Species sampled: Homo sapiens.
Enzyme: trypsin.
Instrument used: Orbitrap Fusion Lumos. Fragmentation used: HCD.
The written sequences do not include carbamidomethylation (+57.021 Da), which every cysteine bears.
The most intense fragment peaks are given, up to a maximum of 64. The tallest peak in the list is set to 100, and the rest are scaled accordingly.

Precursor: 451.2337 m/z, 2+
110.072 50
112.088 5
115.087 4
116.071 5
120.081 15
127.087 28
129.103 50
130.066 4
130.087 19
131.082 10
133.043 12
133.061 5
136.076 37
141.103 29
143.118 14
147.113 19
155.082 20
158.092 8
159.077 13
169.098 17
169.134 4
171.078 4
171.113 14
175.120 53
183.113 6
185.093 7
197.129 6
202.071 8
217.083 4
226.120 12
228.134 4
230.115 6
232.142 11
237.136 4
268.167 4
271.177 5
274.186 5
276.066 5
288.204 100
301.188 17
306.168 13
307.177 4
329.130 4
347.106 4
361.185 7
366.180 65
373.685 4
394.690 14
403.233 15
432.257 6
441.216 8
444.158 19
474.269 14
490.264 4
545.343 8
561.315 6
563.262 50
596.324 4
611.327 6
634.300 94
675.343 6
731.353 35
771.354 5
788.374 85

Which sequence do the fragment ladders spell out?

The precursor ion at m/z 451.2337 carries charge 2+, so its neutral mass is 900.453 Da.

y ladder from the C-terminus, baseline water + proton = 19.018:
y1 175.120: +156.102 = R
y2 288.204: +113.084 = L/I
y3 403.233: +115.029 = D
y4 563.262: +160.029 = C(+57.02)
y5 634.300: +71.038 = A
y6 731.353: +97.053 = P
y7 788.374: +57.021 = G
What is left from the last y ion to MH+: 113.09 = L/I

b fragments, read from the N-terminus, starting with one proton (1.007):
b2 171.113: +170.106 = possibly A + V, or G + L/I
b3 268.167: +97.054 = P

The spectrum matches IGPACDLR, whose calculated mass is 900.449 Da. These steps cannot tell L from I.

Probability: 99%
Peak labels: y2 at 288.204 | y5 at 634.300 | y7 at 788.374 | y6++ at 366.180 | y1 at 175.120 | y4 at 563.262 | y6 at 731.353 | int. PA-CO at 141.103 | int. GP-CO at 127.087 | int. GP at 155.082 | int. PACD at 444.158 | int. PA at 169.098 | y3 at 403.233 | y7++ at 394.690 | b2 at 171.113 | a2 at 143.118 | immonium C(cam) at 133.043 | int. GPA at 226.120 | y1-NH3 at 158.092 | immonium R-NH3 at 112.088 | y2-NH3 at 271.177 | y7-NH3 at 771.354 | int. CD at 276.066 | int. ACD at 347.106 | b3 at 268.167 | int. PAC at 329.130